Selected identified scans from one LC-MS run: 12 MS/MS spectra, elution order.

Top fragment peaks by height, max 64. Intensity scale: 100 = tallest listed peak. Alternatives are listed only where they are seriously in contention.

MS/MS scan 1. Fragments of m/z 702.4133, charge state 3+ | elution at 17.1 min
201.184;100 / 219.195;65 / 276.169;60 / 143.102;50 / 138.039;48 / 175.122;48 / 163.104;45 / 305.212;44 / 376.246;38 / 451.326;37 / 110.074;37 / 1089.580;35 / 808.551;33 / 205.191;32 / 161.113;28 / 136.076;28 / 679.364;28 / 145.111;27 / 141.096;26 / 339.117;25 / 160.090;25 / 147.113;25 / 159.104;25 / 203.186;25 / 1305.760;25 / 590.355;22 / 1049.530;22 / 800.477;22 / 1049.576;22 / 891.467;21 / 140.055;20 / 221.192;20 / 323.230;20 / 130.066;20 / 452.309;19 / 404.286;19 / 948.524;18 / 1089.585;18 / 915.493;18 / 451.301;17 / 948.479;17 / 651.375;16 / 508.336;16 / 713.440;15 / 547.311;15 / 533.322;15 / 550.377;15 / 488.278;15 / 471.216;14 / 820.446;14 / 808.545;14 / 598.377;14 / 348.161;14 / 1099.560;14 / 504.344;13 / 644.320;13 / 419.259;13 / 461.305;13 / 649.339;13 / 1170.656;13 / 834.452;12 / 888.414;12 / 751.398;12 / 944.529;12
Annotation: {"y1 +K[iTRAQ8plex]": 451.326, "y2 +V": 550.377, "y3 +Y": 713.440, "y4 +S": 800.477, "y5 +D": 915.493, "y8^2+ +PWV": 649.339, "b1 +[iTRAQ8plex]-A": 376.246, "b2 +K[iTRAQ8plex]": 808.551, "b6": 1305.760, "Y immonium": 136.076}
Call: [iTRAQ8plex]-AK[iTRAQ8plex]PWVDSYVK[iTRAQ8plex]
Certainty: fairly confident
Modified residues: an iTRAQ 8-plex tag on the N-terminus, an iTRAQ 8-plex tag on K2 and an iTRAQ 8-plex tag on K10

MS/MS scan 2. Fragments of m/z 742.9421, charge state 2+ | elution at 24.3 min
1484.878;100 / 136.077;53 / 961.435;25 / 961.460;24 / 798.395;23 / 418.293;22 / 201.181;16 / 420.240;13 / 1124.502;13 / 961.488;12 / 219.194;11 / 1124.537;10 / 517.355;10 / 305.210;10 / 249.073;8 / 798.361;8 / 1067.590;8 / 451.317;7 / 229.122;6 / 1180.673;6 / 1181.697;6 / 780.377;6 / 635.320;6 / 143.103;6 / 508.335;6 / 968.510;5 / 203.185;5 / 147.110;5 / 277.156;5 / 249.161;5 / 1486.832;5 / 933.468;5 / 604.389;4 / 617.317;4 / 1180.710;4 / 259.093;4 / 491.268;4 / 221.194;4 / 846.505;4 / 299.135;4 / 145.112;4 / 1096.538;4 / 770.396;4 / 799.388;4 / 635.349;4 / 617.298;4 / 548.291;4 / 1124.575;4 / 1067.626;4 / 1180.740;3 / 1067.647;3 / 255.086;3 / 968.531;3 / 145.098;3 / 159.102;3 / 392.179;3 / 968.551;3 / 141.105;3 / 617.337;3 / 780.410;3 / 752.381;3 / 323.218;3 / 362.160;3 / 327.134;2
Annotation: {"y1 +K[iTRAQ8plex]": 451.317, "y2 +G": 508.335, "y6": 968.531, "y7 +V": 1067.590, "b1 +[iTRAQ8plex]-L": 418.293, "b2 +V": 517.355, "b3 +S": 604.389, "b5 +LE": 846.505, "prec": 1484.878, "tag ion": 305.210}
Call: [iTRAQ8plex]-LVSLEMGK[iTRAQ8plex]
Certainty: fairly confident
Modified residues: an iTRAQ 8-plex tag on the N-terminus and an iTRAQ 8-plex tag on K8

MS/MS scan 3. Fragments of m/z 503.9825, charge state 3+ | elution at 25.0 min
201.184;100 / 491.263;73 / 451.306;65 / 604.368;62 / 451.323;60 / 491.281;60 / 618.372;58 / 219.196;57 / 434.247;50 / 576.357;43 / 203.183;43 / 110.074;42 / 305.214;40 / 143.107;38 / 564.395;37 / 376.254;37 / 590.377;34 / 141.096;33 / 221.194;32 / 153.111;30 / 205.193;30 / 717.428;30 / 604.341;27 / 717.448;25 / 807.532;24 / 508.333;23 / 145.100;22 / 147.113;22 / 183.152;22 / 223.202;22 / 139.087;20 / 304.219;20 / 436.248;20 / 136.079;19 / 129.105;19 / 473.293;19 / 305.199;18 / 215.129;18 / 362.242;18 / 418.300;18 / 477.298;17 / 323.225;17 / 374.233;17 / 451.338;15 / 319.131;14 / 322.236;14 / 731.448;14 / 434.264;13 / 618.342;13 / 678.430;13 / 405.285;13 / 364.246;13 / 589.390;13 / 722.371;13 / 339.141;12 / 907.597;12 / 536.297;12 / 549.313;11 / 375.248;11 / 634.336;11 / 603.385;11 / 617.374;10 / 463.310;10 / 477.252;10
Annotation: {"y1 +K[iTRAQ8plex]": 451.323, "y2 +I": 564.395, "b1 +[iTRAQ8plex]-A": 376.254, "b3 +EL": 618.372, "b4 +I": 731.448, "a2": 477.298, "a3": 590.377}
Call: [iTRAQ8plex]-AELISQIK[iTRAQ8plex]
Certainty: fairly confident
Modified residues: an iTRAQ 8-plex tag on the N-terminus and an iTRAQ 8-plex tag on K8

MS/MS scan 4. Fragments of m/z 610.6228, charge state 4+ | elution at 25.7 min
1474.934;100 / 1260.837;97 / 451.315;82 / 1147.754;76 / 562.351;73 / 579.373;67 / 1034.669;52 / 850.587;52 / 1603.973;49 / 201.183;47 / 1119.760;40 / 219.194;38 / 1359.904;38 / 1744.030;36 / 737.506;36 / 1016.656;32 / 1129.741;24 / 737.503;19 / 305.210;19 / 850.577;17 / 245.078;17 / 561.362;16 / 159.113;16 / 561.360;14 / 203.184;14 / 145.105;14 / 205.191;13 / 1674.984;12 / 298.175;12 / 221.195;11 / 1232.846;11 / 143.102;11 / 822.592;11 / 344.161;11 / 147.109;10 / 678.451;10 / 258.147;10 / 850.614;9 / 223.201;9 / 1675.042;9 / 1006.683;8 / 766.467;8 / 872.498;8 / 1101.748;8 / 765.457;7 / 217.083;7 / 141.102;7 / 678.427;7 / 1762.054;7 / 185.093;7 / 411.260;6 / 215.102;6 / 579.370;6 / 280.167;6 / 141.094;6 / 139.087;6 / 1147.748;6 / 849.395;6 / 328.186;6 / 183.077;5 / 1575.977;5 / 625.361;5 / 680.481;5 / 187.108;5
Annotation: {"y1 +K[iTRAQ8plex]": 451.315, "y2 +Q": 579.373, "y3 +V": 678.451, "y4 +S": 765.457, "b1 +[iTRAQ8plex]-K[iTRAQ8plex]": 737.506, "b2 +L": 850.587, "b4 +PS": 1034.669, "b5 +I": 1147.754, "b6 +L": 1260.837, "b7 +V": 1359.904, "b8 +D": 1474.934, "b9 +E": 1603.973, "b10 +A": 1674.984, "b11 +S": 1762.054, "y2-H2O": 561.360, "y2-NH3": 562.351, "b4-H2O": 1016.656, "b5-H2O": 1129.741, "b11-H2O": 1744.030, "a2": 822.592, "a4": 1006.683, "a5": 1119.760, "a6": 1232.846, "a9": 1575.977, "int VD": 215.102, "int LPS": 298.175, "int LVD": 328.186, "int LPSI": 411.260, "tag ion": 305.210}
Call: [iTRAQ8plex]-K[iTRAQ8plex]LPSILVDEASVQK[iTRAQ8plex]
Certainty: confident
Modified residues: an iTRAQ 8-plex tag on the N-terminus, an iTRAQ 8-plex tag on K1 and an iTRAQ 8-plex tag on K14

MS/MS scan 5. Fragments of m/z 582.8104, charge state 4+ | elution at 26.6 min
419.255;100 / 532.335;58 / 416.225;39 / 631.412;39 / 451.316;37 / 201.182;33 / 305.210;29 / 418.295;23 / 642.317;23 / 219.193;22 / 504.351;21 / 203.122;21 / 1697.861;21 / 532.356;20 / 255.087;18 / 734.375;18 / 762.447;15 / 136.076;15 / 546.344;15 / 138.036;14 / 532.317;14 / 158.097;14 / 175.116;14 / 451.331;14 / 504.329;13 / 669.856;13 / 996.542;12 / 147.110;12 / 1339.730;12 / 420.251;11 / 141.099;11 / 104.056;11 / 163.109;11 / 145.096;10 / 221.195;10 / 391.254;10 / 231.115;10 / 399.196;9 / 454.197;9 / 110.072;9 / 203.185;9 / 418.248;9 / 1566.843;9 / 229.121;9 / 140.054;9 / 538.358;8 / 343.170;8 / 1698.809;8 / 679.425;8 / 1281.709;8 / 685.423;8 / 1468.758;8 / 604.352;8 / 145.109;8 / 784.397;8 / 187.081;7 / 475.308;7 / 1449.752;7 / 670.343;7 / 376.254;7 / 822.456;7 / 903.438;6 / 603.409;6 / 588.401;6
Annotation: {"y1 +R": 175.116, "y4 +PGS": 416.225, "y6 +PE": 642.317, "y9 +VVR": 996.542, "y12 +GLD": 1281.709, "y13^2+ +G": 669.856, "y14^2+ +E": 734.375, "y15 +V": 1566.843, "y16 +M": 1697.861, "b1 +[iTRAQ8plex]-N": 419.255, "b2 +I": 532.335, "b3 +V": 631.412, "b4 +M": 762.447, "y4-NH3": 399.196, "y14-H2O": 1449.752, "a1": 391.254, "a2": 504.351, "a3": 603.409, "int VM-CO": 203.122, "int VM": 231.115, "M immonium": 104.056, "tag ion": 305.210}
Call: [iTRAQ8plex]-NIVMVEGGLDVVRPEPGSR
Certainty: confident
Modified residues: an iTRAQ 8-plex tag on the N-terminus

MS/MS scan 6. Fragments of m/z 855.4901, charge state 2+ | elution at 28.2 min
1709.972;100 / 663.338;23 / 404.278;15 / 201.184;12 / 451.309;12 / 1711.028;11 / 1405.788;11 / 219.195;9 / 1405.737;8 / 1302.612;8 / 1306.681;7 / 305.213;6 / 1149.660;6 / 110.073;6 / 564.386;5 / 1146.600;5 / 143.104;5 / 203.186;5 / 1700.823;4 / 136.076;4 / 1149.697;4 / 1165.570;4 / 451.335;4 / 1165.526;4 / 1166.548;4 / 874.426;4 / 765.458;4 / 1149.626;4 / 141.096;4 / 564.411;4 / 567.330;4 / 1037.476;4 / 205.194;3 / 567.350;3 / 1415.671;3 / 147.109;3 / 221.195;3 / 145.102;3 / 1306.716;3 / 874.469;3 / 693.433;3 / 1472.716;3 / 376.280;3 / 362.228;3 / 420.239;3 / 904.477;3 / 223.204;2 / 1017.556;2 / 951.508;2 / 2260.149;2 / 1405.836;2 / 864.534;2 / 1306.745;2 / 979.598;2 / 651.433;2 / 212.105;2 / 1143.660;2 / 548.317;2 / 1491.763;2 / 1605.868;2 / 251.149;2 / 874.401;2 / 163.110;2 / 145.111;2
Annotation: {"y1 +K[iTRAQ8plex]": 451.309, "y2 +L": 564.411, "y3 +E": 693.433, "y7": 1143.660, "y8 +Y": 1306.716, "b1 +[iTRAQ8plex]-V": 404.278, "b2 +Y": 567.350, "b5 +SSY": 904.477, "b6 +L": 1017.556, "b7 +E": 1146.600, "a1": 376.280, "Y immonium": 136.076, "tag ion": 305.213}
Call: [iTRAQ8plex]-VYSSYLELK[iTRAQ8plex]
Certainty: fairly confident
Modified residues: an iTRAQ 8-plex tag on the N-terminus and an iTRAQ 8-plex tag on K9 | Protein: Aconitate hydratase (Ahy_Scaffold1g107159, A0A444WUR2)

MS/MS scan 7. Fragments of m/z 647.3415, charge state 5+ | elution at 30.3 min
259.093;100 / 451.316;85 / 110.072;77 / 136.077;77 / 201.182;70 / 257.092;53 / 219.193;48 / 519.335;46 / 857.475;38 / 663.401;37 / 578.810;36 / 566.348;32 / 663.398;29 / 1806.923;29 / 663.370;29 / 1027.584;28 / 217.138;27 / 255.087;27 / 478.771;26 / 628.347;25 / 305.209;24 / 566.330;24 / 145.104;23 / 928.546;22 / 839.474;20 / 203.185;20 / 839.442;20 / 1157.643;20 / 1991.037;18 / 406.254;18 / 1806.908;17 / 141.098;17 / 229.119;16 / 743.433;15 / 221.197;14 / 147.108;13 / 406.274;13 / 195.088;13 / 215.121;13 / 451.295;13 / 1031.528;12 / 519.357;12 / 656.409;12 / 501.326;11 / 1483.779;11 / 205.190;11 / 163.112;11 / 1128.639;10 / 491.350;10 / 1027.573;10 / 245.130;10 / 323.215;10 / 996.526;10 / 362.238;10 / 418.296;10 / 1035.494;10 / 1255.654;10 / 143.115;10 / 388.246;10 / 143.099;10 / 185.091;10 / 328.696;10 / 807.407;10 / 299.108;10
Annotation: {"y1 +K[iTRAQ8plex]": 451.316, "y2 +D": 566.348, "y3 +P": 663.398, "b1 +[iTRAQ8plex]-T": 406.254, "b2 +L": 519.335, "b3 +H": 656.409, "b4 +S": 743.433, "b5 +N": 857.475, "b6^2+ +V": 478.771, "b7 +A": 1027.584, "b8^2+ +E": 578.810, "b9^2+ +V": 628.347, "b11 +VE": 1483.779, "b14 +EHG": 1806.923, "b16 +IA": 1991.037, "b17^2+ +A": 1031.528, "b2-H2O": 501.326, "b5-H2O": 839.474, "a2": 491.350, "int HG": 195.088, "int EV": 229.119, "int EE": 259.093, "H immonium": 110.072, "Y immonium": 136.077, "tag ion": 305.209}
Call: [iTRAQ8plex]-TLHSNVAEVVEEHGIAAYPFTPDK[iTRAQ8plex]
Certainty: confident
Modified residues: an iTRAQ 8-plex tag on the N-terminus and an iTRAQ 8-plex tag on K24

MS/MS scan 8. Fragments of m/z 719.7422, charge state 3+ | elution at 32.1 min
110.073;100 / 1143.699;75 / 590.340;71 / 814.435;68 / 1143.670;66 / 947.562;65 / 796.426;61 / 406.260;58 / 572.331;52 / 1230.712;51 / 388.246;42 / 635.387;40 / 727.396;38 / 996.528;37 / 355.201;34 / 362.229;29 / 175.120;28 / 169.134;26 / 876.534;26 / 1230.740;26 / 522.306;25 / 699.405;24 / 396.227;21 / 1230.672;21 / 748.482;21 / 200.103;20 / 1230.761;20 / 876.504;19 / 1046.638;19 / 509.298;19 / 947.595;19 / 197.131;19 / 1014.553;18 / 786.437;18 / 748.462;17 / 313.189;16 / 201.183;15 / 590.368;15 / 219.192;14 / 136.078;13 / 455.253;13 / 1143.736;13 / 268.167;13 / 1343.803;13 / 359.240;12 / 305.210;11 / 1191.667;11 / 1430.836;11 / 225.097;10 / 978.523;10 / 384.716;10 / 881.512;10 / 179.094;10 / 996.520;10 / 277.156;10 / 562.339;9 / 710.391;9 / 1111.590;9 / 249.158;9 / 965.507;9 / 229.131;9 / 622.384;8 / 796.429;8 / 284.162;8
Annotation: {"y1 +R": 175.120, "y3 +IA": 359.240, "y4 +Y": 522.306, "y5 +I": 635.387, "y6 +L": 748.462, "y7 +Q": 876.534, "y8 +A": 947.562, "y9 +V": 1046.638, "y10 +P": 1143.699, "y11 +S": 1230.712, "y12 +I": 1343.803, "y13 +S": 1430.836, "y16^2+ +PSH": 876.504, "b1 +[iTRAQ8plex]-T": 406.260, "b3 +PS": 590.340, "b4 +H": 727.396, "b5 +S": 814.435, "b7 +IS": 1014.553, "b8 +P": 1111.590, "y2-NH3": 229.131, "b3-H2O": 572.331, "b4-H2O^2+": 355.201, "b5-H2O": 796.426, "b6-H2O^2+": 455.253, "b7-H2O": 996.528, "a4": 699.405, "a5": 786.437, "int AQ": 200.103, "int SH": 225.097, "int IY-CO": 249.158, "int PVA": 268.167, "int IY": 277.156, "int SPV": 284.162, "int AQL": 313.189, "H immonium": 110.073, "Y immonium": 136.078, "tag ion": 305.210}
Call: [iTRAQ8plex]-TPSHSISPVAQLIYIAR
Certainty: confident
Modified residues: an iTRAQ 8-plex tag on the N-terminus

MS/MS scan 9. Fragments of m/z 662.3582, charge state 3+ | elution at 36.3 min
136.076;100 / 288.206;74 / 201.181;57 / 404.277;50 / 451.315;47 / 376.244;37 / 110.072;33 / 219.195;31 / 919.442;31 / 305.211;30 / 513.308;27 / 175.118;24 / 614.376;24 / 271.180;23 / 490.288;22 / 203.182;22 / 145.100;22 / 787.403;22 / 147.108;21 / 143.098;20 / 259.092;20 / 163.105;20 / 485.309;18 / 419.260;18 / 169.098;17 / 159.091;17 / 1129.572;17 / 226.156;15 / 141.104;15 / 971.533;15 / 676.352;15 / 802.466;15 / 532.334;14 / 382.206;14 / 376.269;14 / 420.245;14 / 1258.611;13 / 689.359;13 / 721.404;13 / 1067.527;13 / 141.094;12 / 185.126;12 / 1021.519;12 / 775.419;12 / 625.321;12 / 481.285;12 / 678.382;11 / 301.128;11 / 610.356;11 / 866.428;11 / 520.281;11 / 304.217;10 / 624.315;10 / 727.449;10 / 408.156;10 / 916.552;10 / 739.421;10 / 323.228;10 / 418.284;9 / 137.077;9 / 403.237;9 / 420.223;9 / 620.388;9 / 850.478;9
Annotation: {"y1 +K[iTRAQ8plex]": 451.315, "y2 +Y": 614.376, "b1 +[iTRAQ8plex]-V": 404.277, "b4 +FST": 739.421, "b7 +FNE": 1129.572, "b8 +E": 1258.611, "y4-NH3^2+": 420.245, "b4-H2O": 721.404, "Y immonium": 136.076, "tag ion": 305.211}
Call: [iTRAQ8plex]-VFSTFNEELYK[iTRAQ8plex]
Certainty: confident
Modified residues: an iTRAQ 8-plex tag on the N-terminus and an iTRAQ 8-plex tag on K11

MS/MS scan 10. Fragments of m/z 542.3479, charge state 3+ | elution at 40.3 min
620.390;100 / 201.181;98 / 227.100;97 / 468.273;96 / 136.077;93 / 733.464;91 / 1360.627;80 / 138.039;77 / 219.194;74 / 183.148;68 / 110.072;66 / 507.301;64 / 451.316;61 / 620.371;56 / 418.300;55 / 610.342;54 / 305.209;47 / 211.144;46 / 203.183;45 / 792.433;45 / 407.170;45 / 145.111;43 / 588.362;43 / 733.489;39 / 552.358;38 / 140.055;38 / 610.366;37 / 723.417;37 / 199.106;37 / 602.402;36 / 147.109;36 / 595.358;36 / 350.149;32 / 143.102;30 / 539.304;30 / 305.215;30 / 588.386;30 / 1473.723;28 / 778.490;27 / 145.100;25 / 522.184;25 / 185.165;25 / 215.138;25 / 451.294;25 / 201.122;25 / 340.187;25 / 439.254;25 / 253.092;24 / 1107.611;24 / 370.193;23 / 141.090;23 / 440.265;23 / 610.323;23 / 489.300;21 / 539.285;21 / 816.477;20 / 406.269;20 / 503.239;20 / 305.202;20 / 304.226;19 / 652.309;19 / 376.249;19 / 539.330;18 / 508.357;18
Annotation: {"y1 +K[iTRAQ8plex]": 451.316, "b2 +[iTRAQ8plex]-TT": 507.301, "b3 +L": 620.390, "b4 +L": 733.464, "b2-H2O": 489.300, "tag ion": 305.215}
Call: [iTRAQ8plex]-TTLLLALSGK[iTRAQ8plex]
Certainty: fairly confident
Modified residues: an iTRAQ 8-plex tag on the N-terminus and an iTRAQ 8-plex tag on K10

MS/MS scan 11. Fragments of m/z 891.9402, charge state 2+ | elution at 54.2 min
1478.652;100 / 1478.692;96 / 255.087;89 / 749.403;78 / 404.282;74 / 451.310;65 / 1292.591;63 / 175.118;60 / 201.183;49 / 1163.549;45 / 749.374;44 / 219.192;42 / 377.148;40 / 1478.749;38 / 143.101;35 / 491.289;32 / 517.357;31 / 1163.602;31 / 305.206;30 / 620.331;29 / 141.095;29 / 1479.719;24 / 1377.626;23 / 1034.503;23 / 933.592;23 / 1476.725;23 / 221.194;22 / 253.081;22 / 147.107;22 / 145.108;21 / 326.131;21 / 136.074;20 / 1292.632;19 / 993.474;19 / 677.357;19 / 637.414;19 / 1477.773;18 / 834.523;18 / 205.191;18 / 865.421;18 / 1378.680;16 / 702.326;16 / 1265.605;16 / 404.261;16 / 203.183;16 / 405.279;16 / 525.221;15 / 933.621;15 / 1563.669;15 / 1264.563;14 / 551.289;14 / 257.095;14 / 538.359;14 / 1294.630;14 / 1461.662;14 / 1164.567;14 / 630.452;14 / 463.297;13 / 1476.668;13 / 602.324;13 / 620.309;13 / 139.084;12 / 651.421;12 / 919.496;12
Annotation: {"y1 +R": 175.118, "y5": 602.324, "y6 +F": 749.403, "y8 +ED": 993.474, "y10 +GI": 1163.549, "y11 +E": 1292.632, "b1 +[iTRAQ8plex]-W": 491.289, "b2 +E": 620.331, "b3 +G": 677.357, "b5 +IE": 919.496, "b6 +D": 1034.503, "b10": 1479.719, "a1": 463.297}
Call: [iTRAQ8plex]-WEGIEDFLNAER
Certainty: confident
Modified residues: an iTRAQ 8-plex tag on the N-terminus

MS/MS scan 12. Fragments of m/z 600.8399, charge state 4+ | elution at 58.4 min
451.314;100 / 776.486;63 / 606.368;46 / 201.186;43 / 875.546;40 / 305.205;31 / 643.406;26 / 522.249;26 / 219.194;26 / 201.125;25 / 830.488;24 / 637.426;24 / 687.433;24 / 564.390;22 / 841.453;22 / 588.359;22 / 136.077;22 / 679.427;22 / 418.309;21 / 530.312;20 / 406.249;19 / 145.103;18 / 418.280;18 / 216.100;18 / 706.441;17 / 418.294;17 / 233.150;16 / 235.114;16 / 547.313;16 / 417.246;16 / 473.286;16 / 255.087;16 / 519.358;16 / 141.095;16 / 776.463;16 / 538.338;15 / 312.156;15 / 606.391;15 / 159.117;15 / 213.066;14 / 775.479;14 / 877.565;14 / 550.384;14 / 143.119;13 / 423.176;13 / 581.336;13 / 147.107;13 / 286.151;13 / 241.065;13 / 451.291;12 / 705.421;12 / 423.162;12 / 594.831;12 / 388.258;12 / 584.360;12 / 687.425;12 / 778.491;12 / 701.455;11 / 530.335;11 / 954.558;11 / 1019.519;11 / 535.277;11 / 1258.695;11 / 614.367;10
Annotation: {"y3 +LER": 417.246, "y4 +L": 530.335, "y5 +L": 643.406, "b1 +[iTRAQ8plex]-L": 418.294, "b5": 954.558, "b7^2+ +PH": 594.831, "y2-H2O": 286.151}
Call: [iTRAQ8plex]-LFEFLPHAIQEQLLLER
Certainty: fairly confident
Modified residues: an iTRAQ 8-plex tag on the N-terminus | Protein: Pyrophosphate--fructose 6-phosphate 1-phosphotransferase subunit beta (PFP-BETA, A0A445EL27)
Likely also present: [iTRAQ8plex]-TLSVAVINESGDINTIADVVDLK[iTRAQ8plex]/5 at m/z 599.74, with y1 451.314, y3 679.427, y4 778.491, b6 875.546, y5 877.565

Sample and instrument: Organism of origin: Arachis hypogaea. The protease used was trypsin. Which instrument? TripleTOF 5600.